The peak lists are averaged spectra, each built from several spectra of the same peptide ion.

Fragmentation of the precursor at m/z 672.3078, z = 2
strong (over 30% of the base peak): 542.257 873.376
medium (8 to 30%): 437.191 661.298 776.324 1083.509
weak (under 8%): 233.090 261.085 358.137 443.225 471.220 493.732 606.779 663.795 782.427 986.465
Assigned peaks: a2 at 233.09, b2 at 261.09, b3 at 358.14, y8^2+ at 437.19, a4 at 443.23, b4 at 471.22, y9^2+ at 493.73, y10^2+ at 542.26, y11^2+ at 606.78, y6 at 661.30, y7 at 776.32, y8 at 873.38, y9 at 986.47, y10 at 1083.51
Best match: MEPLPDGSMNPR - 0.99
Theoretical neutral mass: 1342.6010 Da | Intensity explained: 96%

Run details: The sample analysed here came from Zea mays. Precursor fragmentation: CID.